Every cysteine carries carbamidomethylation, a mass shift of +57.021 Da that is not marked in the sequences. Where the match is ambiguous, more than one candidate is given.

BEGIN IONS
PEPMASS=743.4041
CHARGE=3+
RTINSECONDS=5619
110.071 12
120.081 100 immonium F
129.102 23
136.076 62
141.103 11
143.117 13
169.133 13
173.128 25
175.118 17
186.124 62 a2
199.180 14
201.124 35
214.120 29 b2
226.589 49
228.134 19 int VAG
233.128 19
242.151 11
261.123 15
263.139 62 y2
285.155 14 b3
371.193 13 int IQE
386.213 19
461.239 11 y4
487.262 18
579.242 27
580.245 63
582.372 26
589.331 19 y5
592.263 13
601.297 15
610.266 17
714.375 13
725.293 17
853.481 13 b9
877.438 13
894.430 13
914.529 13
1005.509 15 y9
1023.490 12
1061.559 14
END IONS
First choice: NVAGDIIGIIQESSEIKPTPF
Match probability: 0.90
Molecular formula: C100H162N24O33 | Theoretical neutral mass: 2227.1736 Da | Precursor error: +7.6 ppm | Share of listed intensity explained: 37% | Cleavages seen: 7 of 20 | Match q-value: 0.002 | Precursor neutral mass: 2227.190 Da | Termini: one end was not made by the enzyme

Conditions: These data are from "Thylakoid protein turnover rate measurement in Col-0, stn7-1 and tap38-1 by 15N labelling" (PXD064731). Source organism: Arabidopsis thaliana. Sample conditions: strain: Col-0; genotype: wild type; treatment: 15N metabolic labelling. Protein digestion was performed with trypsin. The instrument was Orbitrap Exploris 240, and the fragmentation method was HCD.